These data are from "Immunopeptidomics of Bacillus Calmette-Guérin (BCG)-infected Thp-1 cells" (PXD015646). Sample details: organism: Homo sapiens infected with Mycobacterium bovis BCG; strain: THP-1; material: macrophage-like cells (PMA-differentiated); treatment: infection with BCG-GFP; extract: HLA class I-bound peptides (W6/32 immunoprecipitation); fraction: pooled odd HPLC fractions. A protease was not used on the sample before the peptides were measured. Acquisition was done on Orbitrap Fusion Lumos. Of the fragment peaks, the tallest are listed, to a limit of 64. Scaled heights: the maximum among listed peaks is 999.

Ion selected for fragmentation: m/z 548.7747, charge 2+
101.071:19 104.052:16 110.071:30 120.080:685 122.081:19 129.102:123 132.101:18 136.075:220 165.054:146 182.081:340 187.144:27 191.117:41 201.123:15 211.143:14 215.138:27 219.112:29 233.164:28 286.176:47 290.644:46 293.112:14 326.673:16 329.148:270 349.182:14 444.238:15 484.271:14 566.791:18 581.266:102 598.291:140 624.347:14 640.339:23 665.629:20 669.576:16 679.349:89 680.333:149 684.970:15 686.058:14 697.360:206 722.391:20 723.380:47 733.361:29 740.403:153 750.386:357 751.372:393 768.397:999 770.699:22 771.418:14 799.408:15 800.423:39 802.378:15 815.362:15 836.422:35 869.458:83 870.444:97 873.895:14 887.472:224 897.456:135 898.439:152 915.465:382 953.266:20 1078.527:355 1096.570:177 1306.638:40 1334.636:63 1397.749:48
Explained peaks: 182.081 is y1; 329.148 is y2; 598.291 is b5; 697.360 is b6; 349.182 is b6++; 768.397 is b7; 915.465 is b8; 581.266 is b5-NH3; 290.644 is b5-H2O++; 679.349 is b6-H2O; 680.333 is b6-NH3; 750.386 is b7-H2O; 751.372 is b7-NH3; 897.456 is b8-H2O; 898.439 is b8-NH3; 101.071 is a1; 740.403 is a7; 887.472 is a8; 191.117 is int(AF-CO); 219.112 is int(AF); 640.339 is int(PRTDVA); 120.080 is F immonium; 136.075 is Y immonium
Call: QPRTDVAFY
Chance of being right: 0.98
Mods: none; Formula: C50H73N13O15; Calculated monoisotopic mass: 1095.5349 Da; Precursor mass error: -0.1 ppm; Matched intensity: 74%; Backbone bonds with an ion: 4 of 8; Source protein: Trafficking protein particle complex subunit 9 (TRAPPC9, Q96Q05); Position in protein: 127-135